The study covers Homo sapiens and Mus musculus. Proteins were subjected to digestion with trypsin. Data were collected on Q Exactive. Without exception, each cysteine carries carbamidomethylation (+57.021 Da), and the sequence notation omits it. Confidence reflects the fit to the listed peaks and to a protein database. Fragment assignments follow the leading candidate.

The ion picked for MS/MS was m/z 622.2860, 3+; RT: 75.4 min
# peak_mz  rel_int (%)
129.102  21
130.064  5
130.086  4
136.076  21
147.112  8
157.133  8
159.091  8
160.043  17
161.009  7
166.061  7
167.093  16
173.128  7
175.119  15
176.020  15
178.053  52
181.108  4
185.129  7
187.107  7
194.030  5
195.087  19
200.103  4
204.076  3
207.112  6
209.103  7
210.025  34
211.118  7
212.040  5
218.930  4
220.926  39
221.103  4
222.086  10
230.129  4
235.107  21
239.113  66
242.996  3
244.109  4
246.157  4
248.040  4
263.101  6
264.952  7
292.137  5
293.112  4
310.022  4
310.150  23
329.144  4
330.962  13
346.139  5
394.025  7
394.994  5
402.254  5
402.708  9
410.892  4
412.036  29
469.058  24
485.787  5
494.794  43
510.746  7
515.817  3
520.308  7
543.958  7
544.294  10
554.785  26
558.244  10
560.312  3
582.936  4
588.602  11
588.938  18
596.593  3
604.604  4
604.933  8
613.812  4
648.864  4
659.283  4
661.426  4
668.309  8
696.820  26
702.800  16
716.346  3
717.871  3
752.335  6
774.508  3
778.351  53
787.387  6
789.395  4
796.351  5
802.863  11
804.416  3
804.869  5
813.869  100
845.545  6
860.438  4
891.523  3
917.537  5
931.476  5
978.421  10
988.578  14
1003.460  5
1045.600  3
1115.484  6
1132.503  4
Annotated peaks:
175.119 → y1
246.157 → y2
402.254 → y3
804.416 → y7
402.708 → y7++
510.746 → y9++
668.309 → y11++
696.820 → y12++
778.351 → y13++
813.869 → y14++
588.602 → y15+++
239.113 → b2
310.150 → b3
716.346 → y6-NH3
787.387 → y7-NH3
1003.460 → y9-NH3
1132.503 → y10-NH3
804.869 → y14-H2O++
221.103 → b2-H2O
292.137 → b3-H2O
211.118 → a2
136.076 → imm. Y
159.091 → imm. W
588.938 → y15+++ 13C
Possible sequences: {"THAYGWESEAAMERAR": "99%"}
Modifications: none | Elemental formula: C79H117N25O26S | Calculated mass: 1863.8322 Da | Mass error: +2.1 ppm | Matched intensity: 36% | Neutral mass: 1863.836 Da